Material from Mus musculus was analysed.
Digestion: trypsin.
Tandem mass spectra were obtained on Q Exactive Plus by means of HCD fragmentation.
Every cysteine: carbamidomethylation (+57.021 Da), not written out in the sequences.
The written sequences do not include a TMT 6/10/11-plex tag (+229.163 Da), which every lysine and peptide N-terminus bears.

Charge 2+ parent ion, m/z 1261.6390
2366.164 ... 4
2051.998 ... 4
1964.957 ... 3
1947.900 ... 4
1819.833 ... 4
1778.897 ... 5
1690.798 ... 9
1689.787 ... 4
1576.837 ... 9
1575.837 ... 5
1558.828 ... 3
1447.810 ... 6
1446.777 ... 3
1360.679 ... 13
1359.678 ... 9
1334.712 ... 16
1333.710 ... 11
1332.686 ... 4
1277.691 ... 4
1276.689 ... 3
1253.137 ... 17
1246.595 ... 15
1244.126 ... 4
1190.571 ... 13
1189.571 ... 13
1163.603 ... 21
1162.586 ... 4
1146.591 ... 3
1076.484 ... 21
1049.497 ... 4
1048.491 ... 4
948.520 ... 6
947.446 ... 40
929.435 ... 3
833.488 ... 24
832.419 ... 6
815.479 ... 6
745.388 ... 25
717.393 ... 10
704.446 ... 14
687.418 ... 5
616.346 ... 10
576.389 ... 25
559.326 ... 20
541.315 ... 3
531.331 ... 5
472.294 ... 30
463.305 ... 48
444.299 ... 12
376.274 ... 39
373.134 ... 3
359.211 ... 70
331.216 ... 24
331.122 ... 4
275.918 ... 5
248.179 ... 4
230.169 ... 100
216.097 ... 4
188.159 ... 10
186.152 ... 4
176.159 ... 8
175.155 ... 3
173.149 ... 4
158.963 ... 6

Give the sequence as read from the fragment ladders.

The precursor ion (m/z 1261.6390, charge 2+) has a neutral mass of 2521.263 Da.

y series, C-terminal end first, starting from the mass of water plus a proton (19.018):
y1 376.274: +357.256 = K(+229.16)
y2 463.305: +87.031 = S
y3 576.389: +113.084 = L/I
y4 704.446: +128.057 = Q
y5 833.488: +129.042 = E
y6 948.520: +115.032 = D
y8 1163.603: +215.083 = perhaps N + T, or Q + S (order unknown)
y9 1276.689: +113.086 = L/I
y10 1333.710: +57.021 = G
y12 1575.837: +242.127 = perhaps E + L/I (order unknown)
Last y -> MH+ (whole peptide): 946.43 = an unassigned stretch

b ladder, starting at 1.007 for a proton, read from the N-terminus:
b1 359.211: +358.204 = E with the terminal +229.16
b2 472.294: +113.083 = L/I
b3 559.326: +87.032 = S
b4 616.346: +57.020 = G
b5 745.388: +129.042 = E
b6 832.419: +87.031 = S
b7 947.446: +115.027 = D
b8 1076.484: +129.038 = E
b9 1189.571: +113.087 = L/I
b10 1246.595: +57.024 = G
b11 1359.678: +113.083 = L/I
b ion 1689.787: +330.109 = an unassigned stretch

These singly charged ions give only part of the sequence: ELSGESDELGL{215.083}DEQLSK. I and L are not distinguished.

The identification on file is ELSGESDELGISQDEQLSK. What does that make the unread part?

215.083 Da is SQ, whose residues add up to 215.091.
The whole peptide comes to 2521.280 Da, against 2521.263 measured.

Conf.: 99%
Matched peaks:
ion	m/z
whole tag	230.169
b1	359.211
y2	463.305
b7	947.446
y1	376.274
b2	472.294
y3	576.389
b5	745.388
a1	331.216
y5	833.488
b8	1076.484
y8	1163.603
b3	559.326
prec-NH3++	1253.137
y10 isotope	1334.712
b10	1246.595
y4	704.446
b9 isotope	1190.571
b9	1189.571
b11 isotope	1360.679
a2	444.299
y10	1333.710
b4	616.346
a5	717.393
b11	1359.678
y12 isotope	1576.837
b14 isotope	1690.798
b6	832.419
y6	948.520
y5-H2O	815.479
y4-NH3	687.418
a3	531.331
y12	1575.837
b14	1689.787
a8 isotope	1049.497
a8	1048.491
int. SQ	216.097
int. SQD	331.122
y9 isotope	1277.691
y9	1276.689
b7-H2O	929.435
b3-H2O	541.315
int. QDE	373.134